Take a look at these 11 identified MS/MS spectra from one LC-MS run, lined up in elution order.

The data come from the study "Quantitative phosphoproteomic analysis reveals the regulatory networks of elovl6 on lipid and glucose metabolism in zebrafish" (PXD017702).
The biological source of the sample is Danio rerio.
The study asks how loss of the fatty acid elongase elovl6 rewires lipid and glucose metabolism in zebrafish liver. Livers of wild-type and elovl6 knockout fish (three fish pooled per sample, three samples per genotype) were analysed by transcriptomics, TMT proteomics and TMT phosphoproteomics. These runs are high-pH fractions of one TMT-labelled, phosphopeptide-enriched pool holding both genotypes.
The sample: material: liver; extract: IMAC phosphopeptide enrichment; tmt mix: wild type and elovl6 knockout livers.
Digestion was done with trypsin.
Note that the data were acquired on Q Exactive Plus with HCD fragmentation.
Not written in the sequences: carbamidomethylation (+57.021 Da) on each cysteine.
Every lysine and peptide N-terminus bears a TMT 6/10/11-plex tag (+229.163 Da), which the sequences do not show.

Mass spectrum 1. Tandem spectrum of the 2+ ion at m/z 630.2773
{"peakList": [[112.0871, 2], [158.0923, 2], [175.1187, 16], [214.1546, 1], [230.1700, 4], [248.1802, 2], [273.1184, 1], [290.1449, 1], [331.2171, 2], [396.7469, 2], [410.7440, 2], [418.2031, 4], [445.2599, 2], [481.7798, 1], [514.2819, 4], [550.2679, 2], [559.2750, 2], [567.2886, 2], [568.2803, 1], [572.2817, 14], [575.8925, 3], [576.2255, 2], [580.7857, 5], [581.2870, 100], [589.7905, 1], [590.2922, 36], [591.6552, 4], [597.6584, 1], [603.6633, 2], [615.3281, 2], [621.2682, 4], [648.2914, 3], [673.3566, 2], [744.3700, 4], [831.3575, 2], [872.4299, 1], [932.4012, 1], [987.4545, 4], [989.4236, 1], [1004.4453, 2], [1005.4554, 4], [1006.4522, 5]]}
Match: TNS(ph)TEQDR
Posterior probability: 98%
Formula: C43[13C]4H80N14[15N]O23P | Calculated monoisotopic mass: 1258.5394 Da | Protein: WD repeat-containing protein 37 (wdr37, A0A8M3AVV6) | Position in protein: 28-35 | Stretches of unproven order: T4-E5
Annotated peaks:
- imm. R-17, 112.0871
- y1-17, 158.0923
- y1, 175.1187
- whole tag, 230.1700
- y2-17, 273.1184
- y2, 290.1449
- b1, 331.2171
- y3, 418.2031
- b2, 445.2599
- b3-98, 514.2819
- precursor-98(2+), 581.2870
- b4-98, 615.3281
- precursor-18(2+), 621.2682
- y5, 648.2914
- b5-98, 744.3700
- y7-98, 831.3575
- b6-98, 872.4299
- b7-98, 987.4545

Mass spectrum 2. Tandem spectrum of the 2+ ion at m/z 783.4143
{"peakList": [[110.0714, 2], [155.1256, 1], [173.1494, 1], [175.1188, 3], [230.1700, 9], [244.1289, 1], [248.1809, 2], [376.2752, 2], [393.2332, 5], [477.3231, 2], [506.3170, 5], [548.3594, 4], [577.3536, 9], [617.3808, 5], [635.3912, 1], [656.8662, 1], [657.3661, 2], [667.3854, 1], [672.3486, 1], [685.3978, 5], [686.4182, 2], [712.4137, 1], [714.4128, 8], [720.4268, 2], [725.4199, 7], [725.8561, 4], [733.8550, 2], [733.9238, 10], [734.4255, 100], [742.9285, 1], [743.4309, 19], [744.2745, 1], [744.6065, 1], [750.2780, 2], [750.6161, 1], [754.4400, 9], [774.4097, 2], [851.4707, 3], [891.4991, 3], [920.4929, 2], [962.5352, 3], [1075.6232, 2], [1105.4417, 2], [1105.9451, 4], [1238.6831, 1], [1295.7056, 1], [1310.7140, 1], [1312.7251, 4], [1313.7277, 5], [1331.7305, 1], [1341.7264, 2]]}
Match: YLAHHS(ph)ATK
Posterior probability: 99%
Formula: C62[13C]8H111N16[15N]2O20P | Calculated monoisotopic mass: 1564.8169 Da | Stretches of unproven order: none
Annotated peaks:
- imm. H, 110.0714
- whole tag, 230.1700
- y1, 376.2752
- b1, 393.2332
- y2, 477.3231
- b2, 506.3170
- y3, 548.3594
- b3, 577.3536
- y4-98, 617.3808
- a4, 686.4182
- b4, 714.4128
- precursor-98(2+), 734.4255
- y5-98, 754.4400
- precursor-18(2+), 774.4097
- b5, 851.4707
- y6-98, 891.4991
- b6-98, 920.4929
- y7-98, 962.5352
- y8-98, 1075.6232

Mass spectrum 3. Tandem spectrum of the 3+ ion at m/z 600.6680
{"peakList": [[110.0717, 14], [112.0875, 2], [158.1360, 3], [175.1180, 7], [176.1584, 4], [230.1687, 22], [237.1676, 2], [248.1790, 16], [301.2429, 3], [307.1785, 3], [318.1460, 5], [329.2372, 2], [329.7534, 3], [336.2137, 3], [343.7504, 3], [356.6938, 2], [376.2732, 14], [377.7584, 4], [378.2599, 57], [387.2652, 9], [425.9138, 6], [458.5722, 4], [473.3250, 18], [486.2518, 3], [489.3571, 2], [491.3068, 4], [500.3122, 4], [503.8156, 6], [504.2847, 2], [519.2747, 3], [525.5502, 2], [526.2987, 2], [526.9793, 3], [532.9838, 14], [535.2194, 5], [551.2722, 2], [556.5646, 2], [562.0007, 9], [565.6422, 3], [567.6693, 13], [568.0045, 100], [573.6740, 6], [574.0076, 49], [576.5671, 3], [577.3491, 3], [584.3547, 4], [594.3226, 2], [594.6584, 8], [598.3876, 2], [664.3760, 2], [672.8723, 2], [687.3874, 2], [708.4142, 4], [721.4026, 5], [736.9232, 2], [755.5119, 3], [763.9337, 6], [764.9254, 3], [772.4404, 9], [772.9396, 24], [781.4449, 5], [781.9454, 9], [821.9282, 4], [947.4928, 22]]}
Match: VKS(ph)PEGSSNK
Posterior probability: 99%
Formula: C66[13C]12H134N16[15N]3O26P | Calculated monoisotopic mass: 1798.9799 Da | Protein: Histone-lysine N-methyltransferase NSD3 isoform X1 (nsd3, A0AC58GLW5) | Position in protein: 643-652 | Stretches of unproven order: P4-E5, S8-N9
Annotated peaks:
- whole tag, 230.1687
- a1, 301.2429
- b1, 329.2372
- b2(2+), 343.7504
- y1, 376.2732
- b3-98(2+), 378.2599
- b5-98(2+), 491.3068
- precursor-98(3+), 568.0045
- y3, 577.3491
- precursor-18(3+), 594.6584
- y4, 664.3760
- y9-98(2+), 687.3874
- y5, 721.4026
- b3-98, 755.5119
- y7, 947.4928

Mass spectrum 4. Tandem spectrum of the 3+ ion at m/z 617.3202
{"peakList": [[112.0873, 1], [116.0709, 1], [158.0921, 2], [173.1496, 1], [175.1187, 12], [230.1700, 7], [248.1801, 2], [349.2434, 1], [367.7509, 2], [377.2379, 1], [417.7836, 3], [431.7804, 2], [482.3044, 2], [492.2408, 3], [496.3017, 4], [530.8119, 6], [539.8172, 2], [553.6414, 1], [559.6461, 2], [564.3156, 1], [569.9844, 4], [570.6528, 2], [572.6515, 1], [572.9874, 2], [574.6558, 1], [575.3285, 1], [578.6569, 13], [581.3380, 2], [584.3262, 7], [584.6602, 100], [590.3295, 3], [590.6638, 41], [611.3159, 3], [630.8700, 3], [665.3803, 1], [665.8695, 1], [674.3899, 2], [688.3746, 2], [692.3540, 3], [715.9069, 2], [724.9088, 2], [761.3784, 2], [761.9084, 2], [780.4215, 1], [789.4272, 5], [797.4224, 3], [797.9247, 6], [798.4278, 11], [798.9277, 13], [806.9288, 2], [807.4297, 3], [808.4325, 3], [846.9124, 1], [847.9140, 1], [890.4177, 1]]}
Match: FKQES(ph)TVSTER
Posterior probability: 95%
Formula: C71[13C]8H131N18[15N]2O28P | Calculated monoisotopic mass: 1848.9388 Da | Protein: Pinin (pnn, Q66HU9) | Position in protein: 158-168 | Stretches of unproven order: T6-V7, S8-E10
Annotated peaks:
- imm. R-17, 112.0873
- y1-17, 158.0921
- y1, 175.1187
- whole tag, 230.1700
- a1, 349.2434
- b2(2+), 367.7509
- b1, 377.2379
- b3(2+), 431.7804
- y4, 492.2408
- b4(2+), 496.3017
- b5-98(2+), 530.8119
- b6-98(2+), 581.3380
- precursor-98(3+), 584.6602
- precursor-18(3+), 611.3159
- b7-98(2+), 630.8700
- b8-98(2+), 674.3899
- y10-98(2+), 688.3746
- y6, 692.3540
- b9-98(2+), 724.9088
- y7-98, 761.3784
- b10-98(2+), 789.4272
- y8-98, 890.4177

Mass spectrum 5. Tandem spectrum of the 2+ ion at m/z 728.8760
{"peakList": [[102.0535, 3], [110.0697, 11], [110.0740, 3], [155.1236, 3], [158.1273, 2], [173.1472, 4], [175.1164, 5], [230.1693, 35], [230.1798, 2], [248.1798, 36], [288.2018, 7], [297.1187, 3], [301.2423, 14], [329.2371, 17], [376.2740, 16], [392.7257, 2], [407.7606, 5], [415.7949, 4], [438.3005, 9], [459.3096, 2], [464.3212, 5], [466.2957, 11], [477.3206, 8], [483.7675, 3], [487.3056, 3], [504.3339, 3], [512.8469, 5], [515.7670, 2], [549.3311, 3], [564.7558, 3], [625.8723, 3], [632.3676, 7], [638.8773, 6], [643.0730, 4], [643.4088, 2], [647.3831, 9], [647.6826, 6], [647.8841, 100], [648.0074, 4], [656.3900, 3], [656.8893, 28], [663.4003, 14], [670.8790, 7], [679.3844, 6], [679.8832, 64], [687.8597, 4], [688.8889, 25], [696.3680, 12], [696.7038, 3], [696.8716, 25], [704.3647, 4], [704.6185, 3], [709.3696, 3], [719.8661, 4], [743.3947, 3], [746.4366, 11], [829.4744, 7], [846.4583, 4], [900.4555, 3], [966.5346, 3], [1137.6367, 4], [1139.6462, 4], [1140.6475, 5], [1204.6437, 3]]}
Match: VHM(ox)T(ph)WTK
Posterior probability: 99%
Formula: C57[13C]8H104N13[15N]2O18PS | Calculated monoisotopic mass: 1455.7351 Da | Stretches of unproven order: M3-T4
Annotated peaks:
- imm. H, 110.0697
- whole tag, 230.1693
- a1, 301.2423
- b1, 329.2371
- y1, 376.2740
- a2, 438.3005
- y2-18, 459.3096
- b2, 466.2957
- y2, 477.3206
- y6-98(2+), 515.7670
- b3-64, 549.3311
- y6(2+), 564.7558
- y3, 663.4003
- precursor-98(2+), 679.8832
- b4-98, 696.3680
- precursor-64(2+), 696.8716
- precursor-18(2+), 719.8661
- y4-98, 746.4366

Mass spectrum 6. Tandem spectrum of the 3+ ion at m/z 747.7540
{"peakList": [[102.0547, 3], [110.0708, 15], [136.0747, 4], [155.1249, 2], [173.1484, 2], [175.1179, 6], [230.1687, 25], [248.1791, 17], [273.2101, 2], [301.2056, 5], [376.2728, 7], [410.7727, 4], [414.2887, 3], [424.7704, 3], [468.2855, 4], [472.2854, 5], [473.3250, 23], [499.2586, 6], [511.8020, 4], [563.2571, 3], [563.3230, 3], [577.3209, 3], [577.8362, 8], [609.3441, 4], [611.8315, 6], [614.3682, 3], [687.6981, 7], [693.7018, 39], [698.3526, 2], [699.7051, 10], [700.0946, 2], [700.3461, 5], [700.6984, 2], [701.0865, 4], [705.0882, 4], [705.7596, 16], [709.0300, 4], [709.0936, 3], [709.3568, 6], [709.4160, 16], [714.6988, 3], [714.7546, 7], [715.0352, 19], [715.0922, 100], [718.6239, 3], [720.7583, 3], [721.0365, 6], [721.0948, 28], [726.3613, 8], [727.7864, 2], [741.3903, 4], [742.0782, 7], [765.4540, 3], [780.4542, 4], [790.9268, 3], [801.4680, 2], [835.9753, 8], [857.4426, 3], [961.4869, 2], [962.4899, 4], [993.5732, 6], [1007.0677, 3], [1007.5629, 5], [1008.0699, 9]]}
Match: ALAESSLPRPPPRS(ph)PK
Posterior probability: 90%
Formula: C91[13C]8H168N25[15N]2O29P | Calculated monoisotopic mass: 2240.2448 Da | Protein: Double-stranded RNA-binding protein Staufen homolog 2 (stau2, Q7ZW47) | Position in protein: 69-84 | Stretches of unproven order: A3-E4, S5-R9, P10-R13
Annotated peaks:
- imm. E, 102.0547
- whole tag, 230.1687
- a1, 273.2101
- b1, 301.2056
- y1, 376.2728
- b2, 414.2887
- y2, 473.3250
- b9(2+), 577.8362
- b4, 614.3682
- precursor-98(3+), 715.0922
- precursor-17(3+), 742.0782
- y12-98(2+), 765.4540
- b13(2+), 801.4680
- b14-98(2+), 835.9753

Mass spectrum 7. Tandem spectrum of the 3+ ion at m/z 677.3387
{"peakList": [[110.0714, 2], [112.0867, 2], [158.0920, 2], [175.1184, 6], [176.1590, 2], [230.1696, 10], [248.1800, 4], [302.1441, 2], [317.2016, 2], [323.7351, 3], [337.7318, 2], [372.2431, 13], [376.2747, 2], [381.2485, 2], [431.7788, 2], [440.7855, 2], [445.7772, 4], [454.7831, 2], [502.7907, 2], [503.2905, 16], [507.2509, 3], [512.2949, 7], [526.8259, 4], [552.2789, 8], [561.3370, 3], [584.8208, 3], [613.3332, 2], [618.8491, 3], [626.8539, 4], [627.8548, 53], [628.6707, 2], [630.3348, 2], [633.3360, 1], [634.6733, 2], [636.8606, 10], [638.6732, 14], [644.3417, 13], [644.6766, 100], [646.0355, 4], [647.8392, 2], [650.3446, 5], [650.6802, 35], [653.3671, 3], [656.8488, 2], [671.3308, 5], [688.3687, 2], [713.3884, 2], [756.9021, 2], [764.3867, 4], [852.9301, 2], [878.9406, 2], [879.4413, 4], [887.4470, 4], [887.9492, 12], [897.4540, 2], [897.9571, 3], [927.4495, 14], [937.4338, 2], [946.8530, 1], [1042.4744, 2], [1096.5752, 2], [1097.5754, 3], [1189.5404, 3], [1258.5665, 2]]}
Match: SKS(ph)FDYGSLSTGSR
Posterior probability: 98%
Formula: C79[13C]8H139N20[15N]2O31P | Calculated monoisotopic mass: 2028.9923 Da | Protein: Transcription factor HIVEP2a isoform X1 (hivep2a, A0AC58I3W1) | Position in protein: 967-980 | Stretches of unproven order: G7-L9, S10-S13
Annotated peaks:
- imm. R-17, 112.0867
- y1-17, 158.0920
- y1, 175.1184
- whole tag, 230.1696
- y3-17, 302.1441
- b1, 317.2016
- b2(2+), 337.7318
- b3-98(2+), 372.2431
- b4-98(2+), 445.7772
- b5-98(2+), 503.2905
- y5, 507.2509
- b5(2+), 552.2789
- b6-98(2+), 584.8208
- b7-98(2+), 613.3332
- precursor-98(3+), 644.6766
- b8-98(2+), 656.8488
- precursor-18(3+), 671.3308
- b9-98(2+), 713.3884
- b10-98(2+), 756.9021
- y8, 764.3867
- y9, 927.4495
- y10, 1042.4744
- y11, 1189.5404
- y12-98, 1258.5665

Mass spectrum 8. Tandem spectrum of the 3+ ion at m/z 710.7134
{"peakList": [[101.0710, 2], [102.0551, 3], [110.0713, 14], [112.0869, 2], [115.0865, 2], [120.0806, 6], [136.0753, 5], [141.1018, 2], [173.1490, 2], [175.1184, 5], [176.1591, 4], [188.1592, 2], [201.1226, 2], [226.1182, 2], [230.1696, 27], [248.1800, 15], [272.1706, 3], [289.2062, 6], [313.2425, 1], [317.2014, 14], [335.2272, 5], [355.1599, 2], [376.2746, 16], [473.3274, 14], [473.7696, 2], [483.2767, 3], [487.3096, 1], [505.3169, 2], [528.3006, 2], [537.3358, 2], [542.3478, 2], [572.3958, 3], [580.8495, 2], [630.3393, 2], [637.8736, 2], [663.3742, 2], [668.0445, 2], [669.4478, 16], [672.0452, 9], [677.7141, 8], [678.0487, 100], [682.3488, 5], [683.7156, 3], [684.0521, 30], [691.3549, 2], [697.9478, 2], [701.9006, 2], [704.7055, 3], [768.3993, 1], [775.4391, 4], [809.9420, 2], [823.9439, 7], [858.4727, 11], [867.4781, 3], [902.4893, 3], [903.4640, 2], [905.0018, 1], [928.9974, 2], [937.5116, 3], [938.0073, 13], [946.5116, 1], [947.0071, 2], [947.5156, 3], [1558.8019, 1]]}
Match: SPS(ph)FQNSTFRPPVK
Posterior probability: 98%
Formula: C88[13C]8H151N22[15N]2O28P | Calculated monoisotopic mass: 2129.1076 Da | Protein: Myc target 1b (myct1b, E7FG94) | Position in protein: 107-120 | Stretches of unproven order: P2-S3, T8-R10, P12-V13
Annotated peaks:
- imm. Q, 101.0710
- imm. R-17, 112.0869
- imm. F, 120.0806
- whole tag, 230.1696
- a1, 289.2062
- b1, 317.2014
- y4(2+), 335.2272
- y1, 376.2746
- b3-98, 483.2767
- y7(2+), 537.3358
- y3, 572.3958
- y8(2+), 580.8495
- b4-98, 630.3393
- y9(2+), 637.8736
- y4, 669.4478
- precursor-98(3+), 678.0487
- b10-98(2+), 682.3488
- y10(2+), 701.9006
- precursor-18(3+), 704.7055
- y11(2+), 775.4391
- y12-98(2+), 809.9420
- y13-98(2+), 858.4727

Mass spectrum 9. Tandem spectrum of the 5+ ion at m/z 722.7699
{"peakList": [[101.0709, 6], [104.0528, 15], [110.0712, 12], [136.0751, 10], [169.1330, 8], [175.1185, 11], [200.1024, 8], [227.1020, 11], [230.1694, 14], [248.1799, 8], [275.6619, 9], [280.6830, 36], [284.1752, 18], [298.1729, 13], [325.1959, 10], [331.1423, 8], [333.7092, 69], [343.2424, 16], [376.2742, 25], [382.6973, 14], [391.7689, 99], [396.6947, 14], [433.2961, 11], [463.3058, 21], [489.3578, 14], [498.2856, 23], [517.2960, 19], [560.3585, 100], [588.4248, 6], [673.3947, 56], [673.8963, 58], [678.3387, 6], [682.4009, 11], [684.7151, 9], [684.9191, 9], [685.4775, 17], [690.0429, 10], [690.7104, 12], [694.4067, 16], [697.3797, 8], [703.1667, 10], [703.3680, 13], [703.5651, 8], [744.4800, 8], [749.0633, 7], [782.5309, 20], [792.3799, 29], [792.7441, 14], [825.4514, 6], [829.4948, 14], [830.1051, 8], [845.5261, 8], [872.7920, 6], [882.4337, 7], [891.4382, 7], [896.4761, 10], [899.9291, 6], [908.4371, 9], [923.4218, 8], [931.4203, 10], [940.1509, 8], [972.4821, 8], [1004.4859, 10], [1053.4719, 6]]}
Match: AQS(ph)PVMAQIMGERPQMQQHIGHTAIPSK
Posterior probability: 90%
Formula: C146[13C]8H256N43[15N]2O46PS3 | Calculated monoisotopic mass: 3608.8185 Da | Protein: BAG family molecular chaperone regulator 3 (bag3, A0A8M1N1F2) | Position in protein: 249-276 | Stretches of unproven order: A1-V5, I9-H22, A24-I25
Annotated peaks:
- imm. Q, 101.0709
- imm. M, 104.0528
- imm. H, 110.0712
- whole tag, 230.1694
- y3(2+), 280.6830
- internal-IPS, 298.1729
- internal-MAQ, 331.1423
- y1, 376.2742
- y2, 463.3058
- b3-98, 498.2856
- y3, 560.3585
- b5-98, 694.4067
- precursor-98(5+), 703.1667
- precursor-98(5+) isotope, 703.3680
- precursor-98(5+) 2nd isotope, 703.5651
- y5, 744.4800
- b5, 792.3799
- b6-98, 825.4514
- y20(3+), 830.1051
- y6, 845.5261
- y21(3+), 872.7920
- y22(3+), 896.4761
- b6, 923.4218
- y23(3+), 940.1509

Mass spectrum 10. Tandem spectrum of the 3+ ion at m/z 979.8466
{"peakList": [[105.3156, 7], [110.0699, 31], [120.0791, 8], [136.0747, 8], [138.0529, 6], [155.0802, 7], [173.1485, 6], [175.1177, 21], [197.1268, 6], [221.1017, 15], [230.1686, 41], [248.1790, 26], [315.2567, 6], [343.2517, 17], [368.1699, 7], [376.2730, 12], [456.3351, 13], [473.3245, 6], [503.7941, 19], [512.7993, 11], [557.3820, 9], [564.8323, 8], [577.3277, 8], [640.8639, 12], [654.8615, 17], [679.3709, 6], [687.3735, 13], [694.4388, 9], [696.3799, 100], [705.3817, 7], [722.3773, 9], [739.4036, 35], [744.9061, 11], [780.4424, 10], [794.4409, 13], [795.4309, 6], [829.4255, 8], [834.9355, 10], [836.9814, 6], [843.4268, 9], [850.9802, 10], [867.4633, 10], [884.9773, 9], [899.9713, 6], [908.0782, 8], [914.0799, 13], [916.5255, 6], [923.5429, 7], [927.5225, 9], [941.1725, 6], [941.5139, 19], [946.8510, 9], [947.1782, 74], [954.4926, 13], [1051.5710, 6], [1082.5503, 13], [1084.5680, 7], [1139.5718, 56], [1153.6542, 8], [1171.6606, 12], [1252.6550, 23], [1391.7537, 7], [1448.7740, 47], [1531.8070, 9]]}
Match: LITHTQTFHT(ph)PVIGGASGAPPLGAER
Posterior probability: 99%
Formula: C125[13C]4H207N35[15N]O40P | Calculated monoisotopic mass: 2936.5112 Da | Protein: 7SK snRNA methylphosphate capping enzyme-like (mepceb, A0ACD6B6H6) | Position in protein: 316-341 | Stretches of unproven order: T5-Q6, P11-V12, G15-A16, G18-A19, P20-E25
Annotated peaks:
- imm. H, 110.0699
- imm. F, 120.0791
- y1, 175.1177
- internal-PV, 197.1268
- whole tag, 230.1686
- a1, 315.2567
- b1, 343.2517
- b2, 456.3351
- b7-18(2+), 503.7941
- b7(2+), 512.7993
- b3, 557.3820
- b8-18(2+), 577.3277
- b9(2+), 654.8615
- b4, 694.4388
- b10-98(2+), 696.3799
- y7-17, 722.3773
- y7, 739.4036
- b11-98(2+), 744.9061
- b12-98(2+), 794.4409
- y18-98(2+), 834.9355
- b12(2+), 843.4268
- b13-98(2+), 850.9802
- y9, 867.4633
- b13(2+), 899.9713
- b6, 923.5429
- precursor-98(3+), 947.1782
- y10, 954.4926
- y12, 1082.5503
- y13, 1139.5718
- b8-18, 1153.6542
- b8, 1171.6606
- y14, 1252.6550
- b10-98, 1391.7537
- y16, 1448.7740
- y17-98, 1531.8070

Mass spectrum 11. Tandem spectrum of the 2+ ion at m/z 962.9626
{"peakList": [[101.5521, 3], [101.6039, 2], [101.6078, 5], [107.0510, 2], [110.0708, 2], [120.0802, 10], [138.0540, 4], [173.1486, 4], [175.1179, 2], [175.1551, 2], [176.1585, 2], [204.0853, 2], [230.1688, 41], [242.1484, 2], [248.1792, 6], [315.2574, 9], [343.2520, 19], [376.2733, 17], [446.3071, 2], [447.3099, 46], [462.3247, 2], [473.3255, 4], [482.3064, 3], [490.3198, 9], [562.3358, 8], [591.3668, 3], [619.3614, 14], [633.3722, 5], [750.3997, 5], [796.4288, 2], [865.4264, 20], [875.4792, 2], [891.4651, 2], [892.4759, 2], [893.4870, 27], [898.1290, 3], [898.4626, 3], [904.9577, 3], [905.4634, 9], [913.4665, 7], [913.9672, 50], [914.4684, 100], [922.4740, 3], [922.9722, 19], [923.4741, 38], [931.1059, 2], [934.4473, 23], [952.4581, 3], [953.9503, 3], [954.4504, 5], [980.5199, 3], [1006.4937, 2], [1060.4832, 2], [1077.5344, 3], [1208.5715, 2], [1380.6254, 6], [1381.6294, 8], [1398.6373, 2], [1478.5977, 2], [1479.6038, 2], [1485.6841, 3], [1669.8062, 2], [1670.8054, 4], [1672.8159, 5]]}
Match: LFEMDS(ph)PYADAK
Posterior probability: 99%
Formula: C78[13C]8H132N15[15N]2O28PS | Calculated monoisotopic mass: 1923.9095 Da | Protein: mRNA cap guanine-N(7) methyltransferase (rnmt, Q1MTD3) | Position in protein: 8-19 | Stretches of unproven order: none
Annotated peaks:
- imm. F, 120.0802
- whole tag, 230.1688
- a1, 315.2574
- b1, 343.2520
- y1, 376.2733
- y2, 447.3099
- a2, 462.3247
- b2, 490.3198
- y3, 562.3358
- a3, 591.3668
- b3, 619.3614
- y4, 633.3722
- b4, 750.3997
- y5, 796.4288
- b5, 865.4264
- y6-18, 875.4792
- y6, 893.4870
- precursor-98(2+), 913.9672
- precursor-98(2+) isotope, 914.4684
- b6-98, 934.4473
- precursor-18(2+), 953.9503
- precursor-17(2+), 954.4504
- y7, 1060.4832
- y8-98, 1077.5344
- y9-98, 1208.5715
- b10-98, 1380.6254
- b10-98 isotope, 1381.6294
- b10, 1478.5977
- b10 isotope, 1479.6038